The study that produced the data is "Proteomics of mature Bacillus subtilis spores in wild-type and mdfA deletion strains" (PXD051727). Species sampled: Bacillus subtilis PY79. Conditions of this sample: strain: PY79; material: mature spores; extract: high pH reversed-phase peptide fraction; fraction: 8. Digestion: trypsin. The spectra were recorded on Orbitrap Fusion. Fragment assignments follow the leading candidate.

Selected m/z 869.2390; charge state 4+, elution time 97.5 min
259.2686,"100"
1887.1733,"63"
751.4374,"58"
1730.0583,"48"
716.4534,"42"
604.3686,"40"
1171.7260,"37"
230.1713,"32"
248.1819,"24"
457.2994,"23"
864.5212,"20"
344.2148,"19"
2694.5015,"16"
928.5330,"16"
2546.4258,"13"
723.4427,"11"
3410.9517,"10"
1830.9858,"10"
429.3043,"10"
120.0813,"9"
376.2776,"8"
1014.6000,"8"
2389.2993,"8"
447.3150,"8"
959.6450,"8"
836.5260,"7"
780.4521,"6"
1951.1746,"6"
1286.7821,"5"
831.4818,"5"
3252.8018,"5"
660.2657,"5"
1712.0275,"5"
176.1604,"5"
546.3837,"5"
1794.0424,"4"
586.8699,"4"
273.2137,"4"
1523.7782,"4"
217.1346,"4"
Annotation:
376.28  y1
447.32  y2
546.38  y3
780.45  y5
1951.17  y11
344.21  b1
457.30  b2
604.37  b3
751.44  b4
864.52  b5
1523.78  b11
2694.50  b17
716.45  y5-CH4SO
831.48  y6-CH4SO
928.53  y7-CH4SO
1887.17  y11-CH4SO
2546.43  y17-CH4SO
429.30  a2
723.44  a4
836.53  a5
660.27  PFGQDD internal
959.65  PFK[TMT6plex]K[TMT6plex] internal
1171.73  PFK[TMT6plex]K[TMT6plex]PN[Deamidated] internal
120.08  F immonium
230.17  intact tag
Call: [TMT6plex]-NIFFIPFGQDDPFK[TMT6plex]K[TMT6plex]PN[Deamidated]SM[Oxidation]VAK[TMT6plex]
Conf.: medium, 80%
Observed mass: 3472.927 Da